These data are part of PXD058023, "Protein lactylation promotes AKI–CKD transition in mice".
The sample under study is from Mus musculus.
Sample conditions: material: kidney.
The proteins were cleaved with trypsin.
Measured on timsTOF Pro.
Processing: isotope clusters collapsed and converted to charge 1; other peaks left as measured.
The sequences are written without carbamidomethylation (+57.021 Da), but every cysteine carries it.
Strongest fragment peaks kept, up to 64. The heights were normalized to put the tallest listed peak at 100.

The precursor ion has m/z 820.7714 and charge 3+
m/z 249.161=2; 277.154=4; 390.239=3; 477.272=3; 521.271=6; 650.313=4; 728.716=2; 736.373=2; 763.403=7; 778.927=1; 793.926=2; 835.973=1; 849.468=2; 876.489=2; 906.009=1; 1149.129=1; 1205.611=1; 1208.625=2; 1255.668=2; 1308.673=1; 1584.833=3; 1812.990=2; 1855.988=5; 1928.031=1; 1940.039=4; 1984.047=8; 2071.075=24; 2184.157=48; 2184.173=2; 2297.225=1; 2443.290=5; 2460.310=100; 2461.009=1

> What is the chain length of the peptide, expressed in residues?
Number of residues: 21.

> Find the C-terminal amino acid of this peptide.
Lysine, K.

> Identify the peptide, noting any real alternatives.
YLLSGAGEHLK(hib)TDLLLEPYNK
Certainty: 90%

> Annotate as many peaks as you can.
a2 = 249.16, b2 = 277.15, b3 = 390.24, b4 = 477.27, y4 = 521.27, y5 = 650.31, b13++ = 736.37, y6 = 763.40, b15++ = 849.47, y7 = 876.49, b16++ = 906.01, y20++ = 1149.13, b11 = 1255.67, b14 = 1584.83, y15 = 1855.99, b17 = 1940.04, y17 = 1984.05, y18 = 2071.08, y19 = 2184.16, y20 = 2297.23, precursor = 2460.31

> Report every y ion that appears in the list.
y4, y5, y6, y7, y15, y17, y18, y19 and y20.